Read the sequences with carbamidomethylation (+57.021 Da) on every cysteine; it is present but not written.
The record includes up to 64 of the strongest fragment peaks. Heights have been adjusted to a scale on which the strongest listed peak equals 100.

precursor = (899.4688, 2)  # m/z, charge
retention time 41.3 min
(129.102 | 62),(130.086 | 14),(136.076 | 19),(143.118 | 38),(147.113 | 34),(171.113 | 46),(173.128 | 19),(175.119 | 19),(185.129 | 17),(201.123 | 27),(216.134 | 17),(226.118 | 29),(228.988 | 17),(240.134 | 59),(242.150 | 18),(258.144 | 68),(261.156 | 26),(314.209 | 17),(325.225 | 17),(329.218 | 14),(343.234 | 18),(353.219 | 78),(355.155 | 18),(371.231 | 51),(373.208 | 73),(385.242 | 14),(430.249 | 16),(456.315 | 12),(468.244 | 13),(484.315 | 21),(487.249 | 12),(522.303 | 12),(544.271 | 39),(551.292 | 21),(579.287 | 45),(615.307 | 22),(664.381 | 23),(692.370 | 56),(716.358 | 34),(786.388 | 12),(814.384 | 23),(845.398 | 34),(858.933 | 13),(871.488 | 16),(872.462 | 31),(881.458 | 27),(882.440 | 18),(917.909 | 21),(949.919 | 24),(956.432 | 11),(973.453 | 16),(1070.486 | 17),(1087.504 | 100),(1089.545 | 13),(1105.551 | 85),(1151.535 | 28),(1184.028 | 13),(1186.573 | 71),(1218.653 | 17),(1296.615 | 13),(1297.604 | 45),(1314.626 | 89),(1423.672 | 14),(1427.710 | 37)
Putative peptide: AVSLIQVNQETAGNPEK
Match confidence: secure
Mods: none
Calculated monoisotopic mass: 1796.9268 Da
Error: -2.1 ppm
Bond coverage: 14 of 16
Precursor neutral mass: 1796.923 Da
Residues whose order the peaks leave open: A1-V2, P15-E16
Assigned peaks: 129.102 y1-H2O; 130.086 y1-NH3; 143.118 a2; 147.113 y1; 171.113 b2; 173.128 SL-CO internal; 201.123 SL internal; 240.134 b3-H2O; 242.150 IQ internal; 258.144 b3; 314.209 SLI internal; 343.234 a4; 353.219 b4-H2O; 371.231 b4; 373.208 y3; 456.315 a5; 484.315 b5; 487.249 y4; 544.271 y5; 615.307 y6; 716.358 y7; 845.398 y8; 956.432 y9-NH3; 973.453 y9; 1070.486 y10-NH3; 1087.504 y10; 1186.573 y11; 1296.615 y12-H2O; 1297.604 y12-NH3; 1314.626 y12; 1427.710 y13

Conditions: Sample conditions: organism: Metallosphaera javensis; material: whole cells; treatment: none (host monoculture). The peptides come from proteins digested with trypsin. The measurements used Orbitrap Exploris 480 as the mass spectrometer and HCD for fragmentation.